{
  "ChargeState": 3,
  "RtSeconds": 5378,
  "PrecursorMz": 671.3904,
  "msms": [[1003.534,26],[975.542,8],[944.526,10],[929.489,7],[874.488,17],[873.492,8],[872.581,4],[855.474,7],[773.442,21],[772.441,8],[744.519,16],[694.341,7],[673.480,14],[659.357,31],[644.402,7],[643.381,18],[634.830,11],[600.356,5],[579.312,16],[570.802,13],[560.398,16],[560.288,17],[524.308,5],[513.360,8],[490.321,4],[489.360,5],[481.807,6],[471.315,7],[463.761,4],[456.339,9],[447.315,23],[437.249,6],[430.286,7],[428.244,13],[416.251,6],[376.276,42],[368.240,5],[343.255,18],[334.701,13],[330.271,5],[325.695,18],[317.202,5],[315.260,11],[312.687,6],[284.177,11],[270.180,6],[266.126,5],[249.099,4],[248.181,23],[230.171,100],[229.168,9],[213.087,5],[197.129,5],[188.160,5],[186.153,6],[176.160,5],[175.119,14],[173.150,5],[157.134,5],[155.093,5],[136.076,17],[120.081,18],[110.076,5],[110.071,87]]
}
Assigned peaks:
- immonium H, 110.071
- intact tag, 230.171
- internal HQ, 266.126
- a1, 315.260
- b1, 343.255
- y1, 376.276
- y2-17, 430.286
- y2, 447.315
- b2, 456.339
- b3, 513.360
- y3, 560.398
- b8^2+, 570.802
- b9^2+, 634.830
- b4, 644.402
- y4, 673.480
- y5, 744.519
- b5, 773.442
- y6, 872.581
- b6, 874.488
- a7, 975.542
- b7, 1003.534
Sequence: (+229.16)-LLGMETEHQALLAK(+229.16) - 99%
Elemental formula: C84[13C]8H156N20[15N]2O25S
Calculated mass: 2011.1542 Da
Precursor mass error: -2.4 ppm
Protein: Tuftelin (TUFT1, Q9NNX1)
Taxon: Homo sapiens
Measured neutral mass: 2011.149 Da

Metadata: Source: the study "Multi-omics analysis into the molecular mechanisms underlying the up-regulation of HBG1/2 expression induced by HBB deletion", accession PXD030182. Taxon: Homo sapiens. Experimental condition: strain: HUDEP2; material: cells; mixed conditions: wild type and HBB knockout. Proteins were subjected to digestion with trypsin. Fragmentation was carried out by HCD, with LTQ Orbitrap as the instrument.